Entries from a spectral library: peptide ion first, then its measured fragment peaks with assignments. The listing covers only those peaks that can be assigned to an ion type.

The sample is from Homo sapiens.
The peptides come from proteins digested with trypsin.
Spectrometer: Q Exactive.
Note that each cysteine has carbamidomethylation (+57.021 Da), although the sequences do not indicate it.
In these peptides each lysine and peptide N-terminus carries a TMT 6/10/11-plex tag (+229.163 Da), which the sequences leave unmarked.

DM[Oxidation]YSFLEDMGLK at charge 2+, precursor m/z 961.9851
230.170;100[intact tag] 317.203;21[a1]
345.197;42[b1] 376.276;65[y1]
428.233;20[b2-CH4SO] 489.361;20[y2]
492.235;4[b2] 546.382;29[y3]
591.299;14[b3-CH4SO] 627.305;4[a3]
677.422;38[y4] 678.326;17[b4-CH4SO]
742.318;3[b4] 792.442;16[y5]
825.395;12[b5-CH4SO] 889.394;4[b5]
921.488;18[y6] 1034.586;4[y7]
1067.520;10[b7-CH4SO] 1181.642;9[y8]
1182.546;29[b8-CH4SO] 1268.671;5[y9]
Est. probability: 0.99

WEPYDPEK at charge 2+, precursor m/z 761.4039
230.170;69[intact tag] 376.275;29[y1]
388.254;6[a1] 416.250;24[b1]
517.297;13[a2] 545.293;42[b2]
602.371;100[y3] 920.435;43[b5]
977.509;21[y6] 1106.563;5[y7]
Est. probability: 0.99

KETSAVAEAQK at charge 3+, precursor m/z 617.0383
101.071;3[Imm-Q] 173.092;3[internal AE-CO]
201.086;5[internal AE] 230.170;100[intact tag]
376.276;73[y1] 409.263;16[b3++]
443.774;4[b4-H2O++] 479.293;6[b5-H2O++]
504.335;36[y2] 575.371;27[y3]
587.428;5[b1] 673.387;6[b9++]
704.415;12[y4] 716.470;17[b2]
775.453;29[y5] 874.517;7[y6]
876.554;33[a4] 904.551;59[b4]
947.593;59[a5] 957.583;3[b5-H2O]
975.589;77[b5] 1032.589;4[y8]
1046.663;16[a6] 1074.659;41[b6]
1145.695;25[b7] 1274.739;23[b8]
Est. probability: 0.99

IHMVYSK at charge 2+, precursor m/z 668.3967
110.071;24[Imm-H] 230.170;100[intact tag]
241.112;3[internal HM-CO] 269.107;14[internal HM]
315.260;23[a1] 343.255;24[b1]
368.176;3[internal HMV] 376.276;9[y1]
452.319;8[a2] 463.308;12[y2]
480.314;23[b2] 583.359;5[a3]
611.355;10[b3] 626.372;12[y3]
707.434;1[y4-H2O] 710.424;3[b4]
725.442;6[y4] 856.483;6[y5]
873.488;1[b5]
Est. probability: 0.99

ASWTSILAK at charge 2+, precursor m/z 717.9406
230.170;100[intact tag] 273.213;20[a1]
301.208;38[b1] 360.245;9[a2]
376.276;36[y1] 388.240;24[b2]
447.313;19[y2] 546.324;13[a3]
560.397;21[y3] 574.319;15[b3]
673.483;6[y4] 675.367;18[b4]
734.403;6[a5] 744.387;11[b5-H2O]
760.513;13[y5] 762.399;32[b5]
847.488;12[a6] 857.473;8[b6-H2O]
861.561;12[y6] 875.481;21[b6]
988.564;12[b7] 1059.604;8[b8]
Est. probability: 0.99

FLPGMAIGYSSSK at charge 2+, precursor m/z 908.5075
104.053;2[Imm-M] 120.081;2[Imm-F]
136.076;2[Imm-Y] 155.082;10[internal PG]
189.069;1[internal GM] 230.170;100[intact tag]
260.107;2[internal GMA] 268.166;2[internal LPG]
286.122;13[internal PGM] 349.244;36[a1]
357.159;14[internal PGMA] 376.276;11[y1]
377.239;77[b1] 462.328;13[a2]
463.308;6[y2] 470.243;3[internal PGMAI]
490.322;27[b2] 550.340;8[y3]
587.376;1[b3] 619.361;1[y4-H2O]
637.371;11[y4] 644.397;7[b4]
747.442;4[a5] 775.437;7[b5]
800.435;4[y5] 818.478;1[a6]
839.445;1[y6-H2O] 846.474;5[b6]
857.456;15[y6] 959.558;1[b7]
970.540;5[y7] 1016.578;2[b8]
1041.578;4[y8] 1229.639;1[y10]
1326.693;4[y11]
Est. probability: 0.99